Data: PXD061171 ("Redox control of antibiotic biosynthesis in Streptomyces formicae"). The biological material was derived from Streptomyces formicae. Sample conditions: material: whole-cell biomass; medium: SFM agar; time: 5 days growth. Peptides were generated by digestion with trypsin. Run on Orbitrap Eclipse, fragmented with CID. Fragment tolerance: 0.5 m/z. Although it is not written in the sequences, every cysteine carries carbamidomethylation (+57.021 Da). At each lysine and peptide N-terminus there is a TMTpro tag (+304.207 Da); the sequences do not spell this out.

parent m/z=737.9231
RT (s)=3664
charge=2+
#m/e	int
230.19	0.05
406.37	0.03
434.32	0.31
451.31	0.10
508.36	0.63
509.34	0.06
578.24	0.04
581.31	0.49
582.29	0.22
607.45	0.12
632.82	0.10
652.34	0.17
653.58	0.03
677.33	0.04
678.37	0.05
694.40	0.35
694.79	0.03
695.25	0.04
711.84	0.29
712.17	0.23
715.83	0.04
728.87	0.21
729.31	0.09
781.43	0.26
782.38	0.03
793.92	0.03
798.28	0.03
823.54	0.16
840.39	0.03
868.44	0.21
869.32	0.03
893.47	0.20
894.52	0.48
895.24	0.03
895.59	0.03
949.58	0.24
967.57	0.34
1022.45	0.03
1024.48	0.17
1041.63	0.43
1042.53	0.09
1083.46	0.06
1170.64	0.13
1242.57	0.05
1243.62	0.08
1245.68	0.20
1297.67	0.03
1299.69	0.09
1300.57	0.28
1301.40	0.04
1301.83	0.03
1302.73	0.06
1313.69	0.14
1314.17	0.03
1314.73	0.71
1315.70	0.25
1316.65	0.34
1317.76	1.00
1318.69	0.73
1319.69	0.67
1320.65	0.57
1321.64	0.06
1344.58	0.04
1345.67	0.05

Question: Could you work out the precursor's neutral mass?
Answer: 1473.832 Da, the result of (m/z minus 1.00728) times 2.

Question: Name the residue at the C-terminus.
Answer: K (lysine).

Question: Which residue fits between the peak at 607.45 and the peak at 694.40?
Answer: The gap equals 86.95 and corresponds to serine (S), which has a residue mass of 87.03.

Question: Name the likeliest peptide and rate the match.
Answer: EFAESVGK
Assignment confidence: 99%
Next best: none

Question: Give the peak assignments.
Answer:
- a1, 406.37
- b1, 434.32
- y1, 451.31
- y2, 508.36
- y2 13C, 509.34
- b2, 581.31
- b2 13C, 582.29
- y3, 607.45
- b3, 652.34
- y4-NH3, 677.33
- y4, 694.40
- precursor-H2O(2+), 728.87
- b4, 781.43
- b4 13C, 782.38
- y5, 823.54
- a5, 840.39
- b5, 868.44
- b5 13C, 869.32
- y6, 894.52
- b6-H2O, 949.58
- b6, 967.57
- b7, 1024.48
- y7, 1041.63
- y7 13C, 1042.53

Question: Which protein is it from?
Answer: 3-hydroxybutyryl-CoA dehydrogenase, 3-hydroxyacyl-CoA dehydrogenase (KY5_5502, A0A291QFE2), residues 168 to 175; number of other genes with the same peptide: 1.

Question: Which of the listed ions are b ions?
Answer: b1, b2, b3, b4, b5, b6 and b7.